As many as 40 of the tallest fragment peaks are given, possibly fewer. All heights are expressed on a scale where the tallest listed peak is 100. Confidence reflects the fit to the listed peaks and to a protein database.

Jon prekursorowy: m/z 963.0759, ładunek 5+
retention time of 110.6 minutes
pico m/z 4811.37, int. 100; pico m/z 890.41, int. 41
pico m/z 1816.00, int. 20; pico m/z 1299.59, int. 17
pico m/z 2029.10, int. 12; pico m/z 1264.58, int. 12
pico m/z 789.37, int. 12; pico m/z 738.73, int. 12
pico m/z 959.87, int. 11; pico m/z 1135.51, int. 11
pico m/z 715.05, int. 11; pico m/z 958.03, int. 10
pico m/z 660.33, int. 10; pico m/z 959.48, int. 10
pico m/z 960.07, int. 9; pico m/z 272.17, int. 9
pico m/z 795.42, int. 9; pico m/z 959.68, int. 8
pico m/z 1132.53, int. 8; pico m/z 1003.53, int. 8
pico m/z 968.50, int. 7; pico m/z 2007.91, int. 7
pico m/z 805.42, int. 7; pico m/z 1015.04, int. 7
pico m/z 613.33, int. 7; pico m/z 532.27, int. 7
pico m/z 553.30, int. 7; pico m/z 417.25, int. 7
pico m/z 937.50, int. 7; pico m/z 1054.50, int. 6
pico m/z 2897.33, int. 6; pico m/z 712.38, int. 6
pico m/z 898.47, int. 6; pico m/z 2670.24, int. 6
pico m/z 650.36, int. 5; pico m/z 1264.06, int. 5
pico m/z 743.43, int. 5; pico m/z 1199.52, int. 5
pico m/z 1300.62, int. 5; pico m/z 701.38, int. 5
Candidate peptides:
* RVVEEVANAHGGRVDILVNNAAEQYVRPC(+305.07)ITEITEQDLER (prob. 35%)
Peaks accounted for:
m/z 417.25: y3
m/z 532.27: y4
m/z 660.33: y5
m/z 789.37: y6
m/z 890.41: y7
m/z 1132.53: y9
m/z 2007.91: y14
m/z 1135.51: y16^2
m/z 1264.06: y18^2
m/z 1299.59: y19^2
m/z 2897.33: y22
m/z 613.33: b5
m/z 968.50: b9
m/z 553.30: b10^2
m/z 795.42: b15^2
m/z 1816.00: b17
m/z 958.03: b18^2
m/z 2029.10: b19
m/z 1015.04: b19^2
m/z 715.05: b20^3
m/z 738.73: b21^3
m/z 805.42: b23^3
m/z 959.48: parent-H2O^5
m/z 959.68: parent-NH3^5

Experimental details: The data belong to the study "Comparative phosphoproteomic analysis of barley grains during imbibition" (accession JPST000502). Conditions of this sample: organism: Hordeum vulgare; strain: Golden Promise; material: embryo; extract: phosphopeptide enrichment (HAMMOC, titania). The proteins had been digested by trypsin. Mass spectrometer used: TripleTOF 5600.